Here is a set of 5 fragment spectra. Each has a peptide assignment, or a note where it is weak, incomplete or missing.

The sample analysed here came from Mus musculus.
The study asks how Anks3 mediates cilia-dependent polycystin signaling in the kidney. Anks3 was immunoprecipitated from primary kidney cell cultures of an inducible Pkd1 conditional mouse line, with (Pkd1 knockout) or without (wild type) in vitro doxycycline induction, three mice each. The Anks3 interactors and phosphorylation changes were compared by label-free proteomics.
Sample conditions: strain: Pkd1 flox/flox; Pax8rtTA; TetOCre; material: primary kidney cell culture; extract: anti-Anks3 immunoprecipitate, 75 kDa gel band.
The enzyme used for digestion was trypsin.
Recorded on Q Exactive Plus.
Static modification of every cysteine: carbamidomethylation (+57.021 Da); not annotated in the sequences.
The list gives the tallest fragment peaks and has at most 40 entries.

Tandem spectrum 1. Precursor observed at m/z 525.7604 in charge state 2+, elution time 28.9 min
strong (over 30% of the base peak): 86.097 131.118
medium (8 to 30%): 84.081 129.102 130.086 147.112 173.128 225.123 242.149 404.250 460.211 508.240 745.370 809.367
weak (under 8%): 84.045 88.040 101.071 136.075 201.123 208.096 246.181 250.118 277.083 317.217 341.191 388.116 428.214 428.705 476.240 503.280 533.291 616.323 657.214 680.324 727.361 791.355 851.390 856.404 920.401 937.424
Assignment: LQEM[Oxidation]ESAVK
Probability: 0.99
Alternatives: n/a
Elemental formula: C43H75N11O17S | Calculated mass: 1049.5063 Da | Cleavages seen: 8 of 8 | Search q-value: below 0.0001
Peak identities:
- 147.112: y1 +K
- 246.181: y2 +V
- 317.217: y3 +A
- 404.250: y4 +S
- 533.291: y5 +E
- 680.324: y6 +M[Oxidation]
- 809.367: y7 +E
- 937.424: y8 +Q
- 242.149: b2 +LQ
- 129.102: y1-H2O
- 130.086: y1-NH3
- 745.370: y7-CH4SO
- 791.355: y7-H2O
- 920.401: y8-NH3
- 460.211: y8-H2O++
- 225.123: b2-NH3
- 277.083: int. EM[Oxidation]
- 84.045: imm. E-H2O
- 84.081: imm. K-NH3
- 86.097: imm. L/I
- 101.071: imm. Q

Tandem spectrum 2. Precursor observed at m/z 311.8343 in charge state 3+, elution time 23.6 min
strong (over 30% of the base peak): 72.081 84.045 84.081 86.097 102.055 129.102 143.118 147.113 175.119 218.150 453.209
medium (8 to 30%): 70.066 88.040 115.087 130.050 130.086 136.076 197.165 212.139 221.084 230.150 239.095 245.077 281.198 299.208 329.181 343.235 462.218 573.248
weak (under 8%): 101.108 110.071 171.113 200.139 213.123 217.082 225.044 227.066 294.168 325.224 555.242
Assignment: KTLEDEAK
Probability: 0.99
Alternatives: n/a
Elemental formula: C39H68N10O16 | Calculated mass: 932.4815 Da | Cleavages seen: 5 of 7 | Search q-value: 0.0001
Peak identities:
- 147.113: y1 +K
- 218.150: y2 +A
- 462.218: y4 +DE
- 230.150: b2 +KT
- 343.235: b3 +L
- 129.102: y1-H2O
- 130.086: y1-NH3
- 200.139: y2-H2O
- 329.181: y3-H2O
- 573.248: y5-H2O
- 212.139: b2-H2O
- 213.123: b2-NH3
- 325.224: b3-H2O
- 101.108: a1
- 84.045: imm. E-H2O
- 84.081: imm. K-NH3
- 86.097: imm. L/I
- 88.040: imm. D
- 102.055: imm. E

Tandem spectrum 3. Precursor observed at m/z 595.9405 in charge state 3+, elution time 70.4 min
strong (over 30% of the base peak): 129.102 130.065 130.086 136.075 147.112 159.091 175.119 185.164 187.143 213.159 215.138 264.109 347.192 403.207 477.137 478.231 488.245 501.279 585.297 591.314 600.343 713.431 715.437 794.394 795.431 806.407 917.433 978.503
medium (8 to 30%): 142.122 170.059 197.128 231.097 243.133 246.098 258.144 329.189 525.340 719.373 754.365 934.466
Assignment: LTEM[Oxidation]ETMQSQLMAEK
Probability: 0.50
Alternatives: LTEMETM[Oxidation]QSQLMAEK 0.50
The fragments leave the site open.
Peak identities (top candidate):
- 147.112: y1 +K
- 347.192: y3 +AE
- 478.231: y4 +M
- 591.314: y5 +L
- 719.373: y6 +Q
- 806.407: y7 +S
- 934.466: y8 +Q
- 215.138: b2 +LT
- 129.102: y1-H2O
- 130.086: y1-NH3
- 258.144: y2-H2O
- 917.433: y8-NH3
- 197.128: b2-H2O
- 187.143: a2

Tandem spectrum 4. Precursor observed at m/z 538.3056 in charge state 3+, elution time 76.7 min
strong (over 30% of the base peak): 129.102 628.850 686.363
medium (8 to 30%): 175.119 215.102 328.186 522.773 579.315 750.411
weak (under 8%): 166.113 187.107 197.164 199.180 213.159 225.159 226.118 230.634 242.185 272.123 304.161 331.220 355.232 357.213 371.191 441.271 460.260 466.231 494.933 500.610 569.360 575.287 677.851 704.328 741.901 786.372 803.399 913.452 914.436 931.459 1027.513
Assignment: LKDVLLQVEDERR
Probability: 0.99
Alternatives: n/a
Elemental formula: C69H121N21O23 | Calculated mass: 1611.8944 Da | Cleavages seen: 12 of 12 | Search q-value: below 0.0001
Peak identities:
- 175.119: y1 +R
- 331.220: y2 +R
- 166.113: y2++
- 460.260: y3 +E
- 230.634: y3++
- 575.287: y4 +D
- 704.328: y5 +E
- 803.399: y6 +V
- 931.459: y7 +Q
- 466.231: y7++
- 522.773: y8++ +L
- 579.315: y9++ +L
- 628.850: y10++ +V
- 686.363: y11++ +D
- 750.411: y12++ +K
- 500.610: y12+++
- 242.185: b2 +LK
- 357.213: b3 +D
- 569.360: b5 +VL
- 786.372: y6-NH3
- 913.452: y7-H2O
- 914.436: y7-NH3
- 1027.513: y8-NH3
- 677.851: y11-NH3++
- 741.901: y12-NH3++
- 225.159: b2-NH3
- 187.107: int. DV-CO
- 213.159: int. VL
- 215.102: int. DV
- 328.186: int. DVL
- 355.232: int. LLQ
- 441.271: int. DVLL

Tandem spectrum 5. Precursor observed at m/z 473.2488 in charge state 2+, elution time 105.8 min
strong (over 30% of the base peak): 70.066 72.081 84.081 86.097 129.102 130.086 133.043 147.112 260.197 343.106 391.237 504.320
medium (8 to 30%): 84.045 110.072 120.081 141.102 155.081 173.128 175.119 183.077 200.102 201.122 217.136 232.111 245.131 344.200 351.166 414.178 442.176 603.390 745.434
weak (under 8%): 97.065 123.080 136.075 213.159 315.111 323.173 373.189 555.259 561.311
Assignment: [Gln->pyro-Glu]-QACVLMIK
Probability: 0.99
Alternatives: n/a
Elemental formula: C41H72N10O11S2 | Calculated mass: 944.4823 Da | Cleavages seen: 6 of 7 | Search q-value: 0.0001
Peak identities:
- 147.112: y1 +K
- 260.197: y2 +I
- 391.237: y3 +M
- 504.320: y4 +L
- 603.390: y5 +V
- 183.077: b2 +[Gln->pyro-Glu]-QA
- 343.106: b3 +C
- 442.176: b4 +V
- 555.259: b5 +L
- 129.102: y1-H2O
- 130.086: y1-NH3
- 84.045: a1
- 155.081: a2
- 315.111: a3
- 414.178: a4
- 213.159: int. VL
- 217.136: int. LM-CO
- 245.131: int. LM
- 344.200: int. VLM
- 373.189: int. CVL
- 72.081: imm. V
- 84.081: imm. K-NH3
- 86.097: imm. L/I
- 133.043: imm. C(cam)